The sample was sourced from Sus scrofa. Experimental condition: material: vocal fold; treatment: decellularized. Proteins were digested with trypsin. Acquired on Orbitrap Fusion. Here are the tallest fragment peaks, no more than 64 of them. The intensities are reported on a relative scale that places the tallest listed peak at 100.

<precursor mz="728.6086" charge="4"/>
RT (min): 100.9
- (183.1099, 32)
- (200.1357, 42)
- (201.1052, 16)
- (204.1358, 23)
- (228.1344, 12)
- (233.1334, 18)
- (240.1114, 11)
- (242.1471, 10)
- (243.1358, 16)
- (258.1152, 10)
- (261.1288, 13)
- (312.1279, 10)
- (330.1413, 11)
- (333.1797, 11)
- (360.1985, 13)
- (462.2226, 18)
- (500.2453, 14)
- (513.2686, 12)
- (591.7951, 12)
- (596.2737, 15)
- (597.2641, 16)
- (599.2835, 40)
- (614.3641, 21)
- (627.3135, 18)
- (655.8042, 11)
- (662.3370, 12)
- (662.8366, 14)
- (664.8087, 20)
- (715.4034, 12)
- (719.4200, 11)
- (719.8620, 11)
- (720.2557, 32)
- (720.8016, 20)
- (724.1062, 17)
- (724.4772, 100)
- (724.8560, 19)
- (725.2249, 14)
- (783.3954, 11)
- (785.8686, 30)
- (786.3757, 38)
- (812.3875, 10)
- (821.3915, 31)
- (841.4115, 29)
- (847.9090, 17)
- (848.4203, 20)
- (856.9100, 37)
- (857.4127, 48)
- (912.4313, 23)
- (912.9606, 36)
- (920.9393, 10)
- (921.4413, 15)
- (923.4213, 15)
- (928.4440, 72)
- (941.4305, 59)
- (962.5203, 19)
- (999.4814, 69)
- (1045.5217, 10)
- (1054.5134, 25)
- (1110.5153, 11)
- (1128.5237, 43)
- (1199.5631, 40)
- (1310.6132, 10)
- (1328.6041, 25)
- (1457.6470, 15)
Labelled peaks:
y2 +GK	204.14
y3 +E	333.18
y4 +E	462.22
y5 +H	599.28
y7 +LE	841.41
y8 +S	928.44
y9 +A	999.48
y9(2+)	500.25
y10 +E	1128.52
y11 +A	1199.56
y12 +E	1328.60
y12(2+)	664.81
y13 +E	1457.65
y14(2+) +L	785.87
y15(2+) +A	821.39
b2 +Q(deam)L	243.14
y10-H2O	1110.52
y12-H2O(2+)	655.80
y15-H2O(2+)	812.39
b12-NH3(2+)	662.84
b15-NH3(2+)	848.42
parent-H2O(4+)	724.11
y14(2+) isotope	786.38
Proposed sequence: Q(deam)LEAEKLELQSALEEAEASLEHEEGK - 55% or QLEAEKLELQSALEEAEASLEHEEGK with an M+1 precursor - 35% or QLEAEKLELQ(deam)SALEEAEASLEHEEGK - 5%
Precursor neutral mass: 2910.405 Da